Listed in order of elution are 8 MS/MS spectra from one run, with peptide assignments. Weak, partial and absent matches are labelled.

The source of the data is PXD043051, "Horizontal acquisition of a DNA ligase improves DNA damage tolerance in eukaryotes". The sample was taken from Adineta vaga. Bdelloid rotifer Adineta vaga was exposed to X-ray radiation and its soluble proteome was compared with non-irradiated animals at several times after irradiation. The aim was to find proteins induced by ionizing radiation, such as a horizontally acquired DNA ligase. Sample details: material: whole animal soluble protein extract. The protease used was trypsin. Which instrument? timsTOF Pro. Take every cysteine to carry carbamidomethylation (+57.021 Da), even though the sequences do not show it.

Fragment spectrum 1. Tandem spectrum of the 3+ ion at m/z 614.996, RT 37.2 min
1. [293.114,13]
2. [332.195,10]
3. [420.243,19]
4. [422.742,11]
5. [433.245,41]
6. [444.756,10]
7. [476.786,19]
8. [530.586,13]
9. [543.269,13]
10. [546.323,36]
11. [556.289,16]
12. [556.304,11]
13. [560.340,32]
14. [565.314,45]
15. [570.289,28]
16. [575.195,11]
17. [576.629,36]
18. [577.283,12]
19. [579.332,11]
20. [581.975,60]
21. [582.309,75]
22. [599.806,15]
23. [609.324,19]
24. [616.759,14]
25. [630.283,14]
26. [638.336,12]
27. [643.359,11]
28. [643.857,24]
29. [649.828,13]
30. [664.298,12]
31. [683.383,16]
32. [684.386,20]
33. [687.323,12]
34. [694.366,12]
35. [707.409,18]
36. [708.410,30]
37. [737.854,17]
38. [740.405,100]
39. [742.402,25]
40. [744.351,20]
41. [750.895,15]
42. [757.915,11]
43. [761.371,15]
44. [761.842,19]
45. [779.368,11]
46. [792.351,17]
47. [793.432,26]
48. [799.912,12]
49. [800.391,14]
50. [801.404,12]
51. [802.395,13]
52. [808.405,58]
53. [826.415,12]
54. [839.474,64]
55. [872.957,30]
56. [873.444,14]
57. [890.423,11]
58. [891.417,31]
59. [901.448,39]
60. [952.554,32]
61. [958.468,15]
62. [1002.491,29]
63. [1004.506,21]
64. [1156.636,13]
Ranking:
#1 IIDSEQGFLVGHLTAGGK at M+1 | 65%
#2 IIDSEQ(deam)GFLVGHLTAGGK | 10%
Matched peaks (first sequence):
* 332.20 = y(4)
* 420.24 = y(9)++
* 433.25 = y(5)
* 476.79 = y(10)++
* 546.32 = y(6)
* 683.38 = y(7)
* 684.39 = y(7) 13C
* 740.41 = y(8)
* 750.90 = y(15)++
* 808.41 = y(16)++
* 839.47 = y(9)
* 890.42 = b(8)
* 952.55 = y(10)
* 1156.64 = y(12)

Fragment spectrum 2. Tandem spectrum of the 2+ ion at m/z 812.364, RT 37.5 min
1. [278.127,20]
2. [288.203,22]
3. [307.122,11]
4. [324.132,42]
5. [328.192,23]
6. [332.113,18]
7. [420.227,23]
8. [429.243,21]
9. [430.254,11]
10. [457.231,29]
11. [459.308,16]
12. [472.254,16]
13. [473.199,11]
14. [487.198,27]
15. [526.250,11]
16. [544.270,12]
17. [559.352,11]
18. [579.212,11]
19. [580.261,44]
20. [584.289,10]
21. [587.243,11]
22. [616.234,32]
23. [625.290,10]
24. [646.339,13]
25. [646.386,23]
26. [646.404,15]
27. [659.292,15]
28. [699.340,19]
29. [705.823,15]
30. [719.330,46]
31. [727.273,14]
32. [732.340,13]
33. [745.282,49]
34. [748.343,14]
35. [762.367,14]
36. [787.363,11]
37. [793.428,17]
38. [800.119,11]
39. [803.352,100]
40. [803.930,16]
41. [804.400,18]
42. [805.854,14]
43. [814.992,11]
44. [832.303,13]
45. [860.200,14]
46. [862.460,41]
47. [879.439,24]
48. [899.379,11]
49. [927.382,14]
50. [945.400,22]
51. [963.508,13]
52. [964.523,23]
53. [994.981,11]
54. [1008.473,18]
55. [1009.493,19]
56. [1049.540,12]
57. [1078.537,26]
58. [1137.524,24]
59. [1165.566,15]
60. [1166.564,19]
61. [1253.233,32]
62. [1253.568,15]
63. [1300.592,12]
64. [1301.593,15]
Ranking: no reliable match

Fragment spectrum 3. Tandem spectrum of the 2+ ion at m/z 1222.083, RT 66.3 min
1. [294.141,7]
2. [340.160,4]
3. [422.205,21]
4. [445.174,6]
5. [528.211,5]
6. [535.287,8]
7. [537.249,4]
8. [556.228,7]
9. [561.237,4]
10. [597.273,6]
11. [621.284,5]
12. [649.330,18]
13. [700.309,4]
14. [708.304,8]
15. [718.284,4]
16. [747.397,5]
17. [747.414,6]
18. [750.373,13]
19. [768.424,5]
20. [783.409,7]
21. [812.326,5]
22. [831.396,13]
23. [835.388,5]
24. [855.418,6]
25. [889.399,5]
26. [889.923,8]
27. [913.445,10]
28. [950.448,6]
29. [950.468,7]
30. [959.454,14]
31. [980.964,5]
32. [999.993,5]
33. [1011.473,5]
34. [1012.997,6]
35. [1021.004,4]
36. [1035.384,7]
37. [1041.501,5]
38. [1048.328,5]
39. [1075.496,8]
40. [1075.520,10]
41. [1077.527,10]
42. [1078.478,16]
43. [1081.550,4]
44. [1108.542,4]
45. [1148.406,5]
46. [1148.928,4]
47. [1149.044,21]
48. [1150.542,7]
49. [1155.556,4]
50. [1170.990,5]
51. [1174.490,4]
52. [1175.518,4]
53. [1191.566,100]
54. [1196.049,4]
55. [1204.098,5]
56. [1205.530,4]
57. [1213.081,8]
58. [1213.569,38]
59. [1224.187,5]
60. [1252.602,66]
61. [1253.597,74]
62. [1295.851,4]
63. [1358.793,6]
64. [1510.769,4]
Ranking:
#1 SGNADVYKNEIPGGQYTNLQFQ | 99%
Matched peaks:
* 294.14 = y(2)
* 340.16 = int(PGGQ)
* 422.21 = y(3)
* 445.17 = b(5)
* 535.29 = y(4)
* 649.33 = y(5)
* 750.37 = y(6)
* 835.39 = b(8)
* 889.40 = b(17)-NH3++
* 913.45 = y(7)
* 950.47 = y(16)++
* 999.99 = y(17)++
* 1011.47 = b(19)++
* 1041.50 = y(8)
* 1075.52 = b(20)++
* 1078.48 = b(10)
* 1149.04 = b(21)++
* 1155.56 = y(10)
* 1191.57 = b(11)
* 1213.08 = prec-H2O++
* 1213.57 = prec-NH3++
* 1252.60 = y(11)
* 1253.60 = y(11) 13C

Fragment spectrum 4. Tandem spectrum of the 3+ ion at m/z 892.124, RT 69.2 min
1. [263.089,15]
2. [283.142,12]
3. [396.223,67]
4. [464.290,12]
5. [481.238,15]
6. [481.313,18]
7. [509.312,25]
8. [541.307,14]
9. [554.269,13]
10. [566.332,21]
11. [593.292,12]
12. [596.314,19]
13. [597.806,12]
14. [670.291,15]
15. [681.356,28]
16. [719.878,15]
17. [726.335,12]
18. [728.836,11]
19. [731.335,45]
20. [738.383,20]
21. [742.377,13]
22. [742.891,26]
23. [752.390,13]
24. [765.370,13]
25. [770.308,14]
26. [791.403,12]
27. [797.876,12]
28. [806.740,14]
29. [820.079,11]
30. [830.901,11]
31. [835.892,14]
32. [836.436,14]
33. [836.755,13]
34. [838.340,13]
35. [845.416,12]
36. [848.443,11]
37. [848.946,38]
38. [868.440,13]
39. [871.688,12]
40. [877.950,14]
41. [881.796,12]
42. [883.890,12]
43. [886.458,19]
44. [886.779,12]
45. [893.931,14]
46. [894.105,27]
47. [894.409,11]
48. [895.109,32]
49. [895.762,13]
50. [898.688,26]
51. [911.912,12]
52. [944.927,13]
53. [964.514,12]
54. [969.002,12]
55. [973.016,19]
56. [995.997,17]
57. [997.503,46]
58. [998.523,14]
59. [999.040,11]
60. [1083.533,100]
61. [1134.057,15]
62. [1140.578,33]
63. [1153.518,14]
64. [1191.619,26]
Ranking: unknown

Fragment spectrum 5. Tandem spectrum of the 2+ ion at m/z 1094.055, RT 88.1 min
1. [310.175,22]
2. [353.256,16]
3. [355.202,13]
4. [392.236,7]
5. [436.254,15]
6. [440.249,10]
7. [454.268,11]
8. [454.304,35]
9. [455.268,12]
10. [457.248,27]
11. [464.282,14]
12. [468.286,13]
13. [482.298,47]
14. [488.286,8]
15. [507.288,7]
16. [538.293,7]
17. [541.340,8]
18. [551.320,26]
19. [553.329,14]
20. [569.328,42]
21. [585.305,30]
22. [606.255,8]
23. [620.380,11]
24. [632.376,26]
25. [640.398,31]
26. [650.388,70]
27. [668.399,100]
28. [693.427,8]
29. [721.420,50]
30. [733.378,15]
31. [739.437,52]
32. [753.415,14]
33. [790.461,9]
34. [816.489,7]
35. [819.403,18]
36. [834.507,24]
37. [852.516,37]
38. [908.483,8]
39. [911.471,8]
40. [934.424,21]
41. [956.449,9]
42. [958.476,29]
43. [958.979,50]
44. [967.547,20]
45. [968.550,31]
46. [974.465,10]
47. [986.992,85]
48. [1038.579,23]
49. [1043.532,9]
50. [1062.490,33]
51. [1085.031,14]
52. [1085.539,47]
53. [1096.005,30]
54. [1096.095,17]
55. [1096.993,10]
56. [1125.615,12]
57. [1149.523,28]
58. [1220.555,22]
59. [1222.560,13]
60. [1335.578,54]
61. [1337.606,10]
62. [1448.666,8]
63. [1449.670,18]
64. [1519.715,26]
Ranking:
#1 TLGPISVAIDASQDSFQFYK | 50%
#2 TIGPISVAIDASQDSFQFYK | 50%
Matched peaks (first sequence):
* 310.18 = y(2)
* 454.30 = a(5)
* 457.25 = y(3)
* 464.28 = b(5)-H2O
* 468.29 = int(PISVA)
* 482.30 = b(5)
* 551.32 = b(6)-H2O
* 569.33 = b(6)
* 585.31 = y(4)
* 640.40 = a(7)
* 650.39 = b(7)-H2O
* 668.40 = b(7)
* 721.42 = b(8)-H2O
* 739.44 = b(8)
* 819.40 = y(6)
* 834.51 = b(9)-H2O
* 852.52 = b(9)
* 934.42 = y(7)
* 958.48 = y(17)++
* 958.98 = y(17)++ 13C
* 967.55 = b(10)
* 986.99 = y(18)++
* 1038.58 = b(11)
* 1043.53 = y(19)++
* 1062.49 = y(8)
* 1085.03 = prec-H2O++
* 1085.54 = prec-NH3++
* 1125.62 = b(12)
* 1149.52 = y(9)
* 1220.56 = y(10)
* 1335.58 = y(11)
* 1448.67 = y(12)
* 1519.72 = y(13)

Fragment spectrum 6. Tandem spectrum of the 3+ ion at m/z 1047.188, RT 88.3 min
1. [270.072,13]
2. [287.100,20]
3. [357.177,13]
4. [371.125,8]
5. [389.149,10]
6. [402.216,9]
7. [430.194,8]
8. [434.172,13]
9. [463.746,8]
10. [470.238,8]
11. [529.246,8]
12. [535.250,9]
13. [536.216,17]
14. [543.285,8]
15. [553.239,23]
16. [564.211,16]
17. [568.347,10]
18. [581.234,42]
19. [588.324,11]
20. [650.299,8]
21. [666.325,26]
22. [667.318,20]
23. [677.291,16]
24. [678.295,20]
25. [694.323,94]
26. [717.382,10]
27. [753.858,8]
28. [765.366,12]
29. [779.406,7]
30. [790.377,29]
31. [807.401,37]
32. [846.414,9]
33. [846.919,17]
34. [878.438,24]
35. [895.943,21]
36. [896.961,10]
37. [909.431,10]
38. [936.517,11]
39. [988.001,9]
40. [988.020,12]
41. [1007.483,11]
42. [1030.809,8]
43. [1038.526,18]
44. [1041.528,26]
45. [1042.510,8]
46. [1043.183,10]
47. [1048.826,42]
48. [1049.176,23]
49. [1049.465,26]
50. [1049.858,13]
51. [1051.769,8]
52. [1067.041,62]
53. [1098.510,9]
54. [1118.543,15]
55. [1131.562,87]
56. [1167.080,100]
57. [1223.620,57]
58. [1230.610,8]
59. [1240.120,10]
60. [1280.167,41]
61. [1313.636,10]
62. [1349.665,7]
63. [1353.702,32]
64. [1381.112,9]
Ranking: unassigned

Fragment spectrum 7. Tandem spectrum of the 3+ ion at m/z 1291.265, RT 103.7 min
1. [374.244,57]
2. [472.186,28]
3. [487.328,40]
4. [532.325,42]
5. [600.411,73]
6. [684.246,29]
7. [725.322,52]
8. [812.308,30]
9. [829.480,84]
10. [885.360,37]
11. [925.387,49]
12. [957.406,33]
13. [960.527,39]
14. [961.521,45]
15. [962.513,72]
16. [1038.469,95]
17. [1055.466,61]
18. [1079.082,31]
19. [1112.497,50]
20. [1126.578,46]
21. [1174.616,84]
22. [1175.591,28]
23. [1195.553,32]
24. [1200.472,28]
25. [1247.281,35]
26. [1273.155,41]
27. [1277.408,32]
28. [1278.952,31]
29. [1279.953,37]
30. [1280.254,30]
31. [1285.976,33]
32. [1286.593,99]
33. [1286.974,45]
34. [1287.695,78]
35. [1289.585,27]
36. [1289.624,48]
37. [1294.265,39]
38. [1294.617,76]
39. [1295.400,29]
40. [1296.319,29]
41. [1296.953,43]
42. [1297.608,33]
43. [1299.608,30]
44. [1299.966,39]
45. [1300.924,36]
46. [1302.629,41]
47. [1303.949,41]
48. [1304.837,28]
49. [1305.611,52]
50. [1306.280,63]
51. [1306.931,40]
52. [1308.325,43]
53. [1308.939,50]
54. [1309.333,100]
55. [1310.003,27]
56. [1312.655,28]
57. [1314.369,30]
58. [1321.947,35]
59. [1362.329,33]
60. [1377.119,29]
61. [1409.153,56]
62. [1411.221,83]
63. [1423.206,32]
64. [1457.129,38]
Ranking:
#1 YFWDLCAVGDANNDGNIDLDEWLDVMNDIIGGLK at M+1 | 40%
#2 YFWDLCAVGDANNDGN(deam)IDLDEWLDVMNDIIGGLK | 15%
#3 YFWDLCAVGDANN(deam)DGNIDLDEWLDVMNDIIGGLK | 15%
#4 YFWDLCAVGDAN(deam)NDGNIDLDEWLDVMNDIIGGLK | 15%
Matched peaks (first sequence):
* 374.24 = y(4)
* 487.33 = y(5)
* 600.41 = y(6)
* 725.32 = b(5)
* 829.48 = y(8)
* 885.36 = b(6)
* 960.53 = y(9)
* 1055.47 = b(8)
* 1112.50 = b(9)
* 1174.62 = y(11)
* 1287.70 = y(12)

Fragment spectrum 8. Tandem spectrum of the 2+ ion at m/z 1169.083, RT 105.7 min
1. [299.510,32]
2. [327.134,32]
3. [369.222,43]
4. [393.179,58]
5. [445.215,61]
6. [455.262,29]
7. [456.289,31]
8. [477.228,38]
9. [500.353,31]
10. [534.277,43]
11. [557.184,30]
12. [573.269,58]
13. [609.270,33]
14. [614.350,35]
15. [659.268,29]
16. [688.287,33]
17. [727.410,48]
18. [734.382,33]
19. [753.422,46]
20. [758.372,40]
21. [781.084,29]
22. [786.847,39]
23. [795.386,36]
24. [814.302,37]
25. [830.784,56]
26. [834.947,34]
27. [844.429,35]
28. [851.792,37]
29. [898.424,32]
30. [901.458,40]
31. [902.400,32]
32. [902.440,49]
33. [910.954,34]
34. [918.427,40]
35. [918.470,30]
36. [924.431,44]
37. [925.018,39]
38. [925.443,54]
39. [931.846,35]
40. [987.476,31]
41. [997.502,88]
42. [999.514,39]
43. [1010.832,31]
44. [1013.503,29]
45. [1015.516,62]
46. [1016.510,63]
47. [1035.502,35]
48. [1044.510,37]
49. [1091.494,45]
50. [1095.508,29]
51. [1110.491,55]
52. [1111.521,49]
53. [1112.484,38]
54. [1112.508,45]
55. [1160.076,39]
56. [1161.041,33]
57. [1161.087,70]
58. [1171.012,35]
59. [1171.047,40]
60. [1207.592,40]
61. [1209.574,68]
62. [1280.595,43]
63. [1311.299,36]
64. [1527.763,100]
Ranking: no reliable match